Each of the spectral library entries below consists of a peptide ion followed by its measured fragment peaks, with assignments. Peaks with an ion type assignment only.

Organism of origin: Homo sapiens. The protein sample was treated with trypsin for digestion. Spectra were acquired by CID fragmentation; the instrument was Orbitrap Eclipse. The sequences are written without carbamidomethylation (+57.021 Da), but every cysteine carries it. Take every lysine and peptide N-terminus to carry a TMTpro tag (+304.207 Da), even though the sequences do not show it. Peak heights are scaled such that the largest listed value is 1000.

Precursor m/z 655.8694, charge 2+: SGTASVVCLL
m/z 245.186, intensità 142 "y2+" / m/z 405.207, intensità 876 "y3+" / m/z 504.280, intensità 658 "y4+"
m/z 603.332, intensità 120 "y5+" / m/z 646.881, intensità 214 "parent-H2O++" / m/z 672.364, intensità 71 "y6-H2O+"
m/z 690.407, intensità 186 "y6+" / m/z 789.463, intensità 77 "b6-H2O+" / m/z 807.459, intensità 1000 "b6+"
m/z 1066.564, intensità 618 "b8+"
Posterior probability: 99%